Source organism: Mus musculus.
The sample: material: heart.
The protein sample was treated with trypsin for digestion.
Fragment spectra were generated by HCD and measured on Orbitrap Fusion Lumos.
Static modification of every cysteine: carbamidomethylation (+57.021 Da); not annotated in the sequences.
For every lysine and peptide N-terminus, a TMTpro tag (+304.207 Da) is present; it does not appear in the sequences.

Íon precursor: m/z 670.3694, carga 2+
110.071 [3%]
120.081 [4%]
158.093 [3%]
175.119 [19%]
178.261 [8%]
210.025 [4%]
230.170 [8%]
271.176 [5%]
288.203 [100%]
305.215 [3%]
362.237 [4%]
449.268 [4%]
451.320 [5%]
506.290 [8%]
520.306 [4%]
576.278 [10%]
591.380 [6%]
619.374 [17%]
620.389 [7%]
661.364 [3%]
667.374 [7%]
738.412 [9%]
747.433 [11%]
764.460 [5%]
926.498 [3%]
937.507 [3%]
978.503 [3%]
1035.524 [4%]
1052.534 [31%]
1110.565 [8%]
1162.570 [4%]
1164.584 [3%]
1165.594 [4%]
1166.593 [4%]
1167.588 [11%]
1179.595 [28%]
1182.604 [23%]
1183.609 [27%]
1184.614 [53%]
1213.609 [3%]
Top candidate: GSGIQW(kyn)DLR
Est. probability: 0.90
Runners-up: none
Mods: oxidation to kynurenine on W6
Cleavages seen: 8 of 8
Source protein: NADH dehydrogenase [ubiquinone] iron-sulfur protein 2, mitochondrial (Ndufs2, Q91WD5)
Protein positions: 295-303
Species: Mus musculus
Neutral mass: 1338.724 Da
Order not shown by the fragments: none
Marked peaks: y1-NH3+ at 158.093 | y1+ at 175.119 | y2-NH3+ at 271.176 | y2+ at 288.203 | intact tag at 305.215 | b1+ at 362.237 | b2+ at 449.268 | b3+ at 506.290 | y4-NH3+ at 576.278 | a4+ at 591.380 | b4+ at 619.374 | precursor-H2O++ at 661.364 | b5+ at 747.433 | b6+ at 937.507 | y8+ at 978.503 | b7+ at 1052.534